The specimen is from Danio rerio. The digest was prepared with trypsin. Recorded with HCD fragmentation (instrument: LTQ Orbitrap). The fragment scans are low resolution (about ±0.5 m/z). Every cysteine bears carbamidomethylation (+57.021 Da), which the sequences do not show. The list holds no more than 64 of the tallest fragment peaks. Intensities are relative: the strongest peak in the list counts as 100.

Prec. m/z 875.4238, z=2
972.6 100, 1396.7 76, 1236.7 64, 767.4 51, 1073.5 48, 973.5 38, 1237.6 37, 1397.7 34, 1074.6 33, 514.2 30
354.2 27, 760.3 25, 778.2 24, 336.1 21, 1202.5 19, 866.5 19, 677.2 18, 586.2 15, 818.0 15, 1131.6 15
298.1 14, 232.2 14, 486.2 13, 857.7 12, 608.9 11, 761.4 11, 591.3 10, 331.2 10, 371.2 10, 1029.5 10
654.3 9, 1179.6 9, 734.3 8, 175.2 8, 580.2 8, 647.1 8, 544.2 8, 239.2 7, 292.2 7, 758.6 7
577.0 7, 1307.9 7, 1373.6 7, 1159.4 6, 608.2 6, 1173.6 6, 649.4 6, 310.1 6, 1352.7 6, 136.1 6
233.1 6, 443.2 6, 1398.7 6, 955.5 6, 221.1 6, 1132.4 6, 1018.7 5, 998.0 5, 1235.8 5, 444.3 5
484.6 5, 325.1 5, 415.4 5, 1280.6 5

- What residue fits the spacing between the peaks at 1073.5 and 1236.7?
  The gap comes to 163.2. The residue that fits is tyrosine (Y), residue mass 163.1.

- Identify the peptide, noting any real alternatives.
  DTHCYTPNAVFIVGR
Estimated confidence: near certain, 99%

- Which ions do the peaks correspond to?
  {"136.1": "Y immonium", "175.2": "y1", "232.2": "y2", "331.2": "y3", "336.1": "b3-18", "354.2": "b3", "486.2": "a4", "514.2": "b4", "591.3": "y5", "649.4": "a5", "677.2": "b5", "760.3": "b6-18", "767.4": "y13^2", "778.2": "b6", "818.0": "y14^2", "866.5": "prec-18^2", "955.5": "y9-17", "972.6": "y9", "973.5": "y9+i", "1073.5": "y10", "1074.6": "y10+i", "1159.4": "b10", "1236.7": "y11", "1237.6": "y11+i", "1396.7": "y12", "1397.7": "y12+i"}